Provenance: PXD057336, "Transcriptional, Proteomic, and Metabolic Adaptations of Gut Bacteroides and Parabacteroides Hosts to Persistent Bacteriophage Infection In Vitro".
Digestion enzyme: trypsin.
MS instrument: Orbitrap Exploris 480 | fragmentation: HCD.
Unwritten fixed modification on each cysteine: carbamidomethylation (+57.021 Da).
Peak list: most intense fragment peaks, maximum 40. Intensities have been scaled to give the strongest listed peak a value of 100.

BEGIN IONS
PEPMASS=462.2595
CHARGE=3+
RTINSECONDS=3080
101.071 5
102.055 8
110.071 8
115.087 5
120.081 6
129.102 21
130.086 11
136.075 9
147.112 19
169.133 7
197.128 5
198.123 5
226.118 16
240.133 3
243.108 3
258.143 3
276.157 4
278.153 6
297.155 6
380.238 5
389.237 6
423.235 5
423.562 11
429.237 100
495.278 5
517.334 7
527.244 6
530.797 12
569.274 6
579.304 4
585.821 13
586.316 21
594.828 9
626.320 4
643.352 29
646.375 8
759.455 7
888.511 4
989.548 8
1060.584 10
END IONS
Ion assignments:
ion	m/z
Imm-Q	101.071
Imm-E	102.055
y1-H2O	129.102
y1-NH3	130.086
y1	147.112
a2	169.133
b2	197.128
internal PQ-CO	198.123
internal PQ	226.118
y2-H2O	258.143
y2	276.157
internal PQA	297.155
y6++	380.238
y3	389.237
y11+++	429.237
y8++	495.278
y4	517.334
internal PQATE	527.244
y9++	530.797
y10-H2O++	585.821
y10-NH3++	586.316
y10++	594.828
b6	626.320
y11++	643.352
y5	646.375
y6	759.455
y7	888.511
y8	989.548
y9	1060.584
Assignment: VPQATELEKLEK [confident]
Calculated mass: 1383.7609 Da | Mass error: -3.1 ppm | Share of listed intensity explained: 85% | Bond coverage: 11 of 11 | Source protein: Biopolymer transporter ExbD (DW712_06355, A0A139KNY0) | Residues: 48-59 | Protein's organism: Bacteroides intestinalis | Order not shown by the fragments: none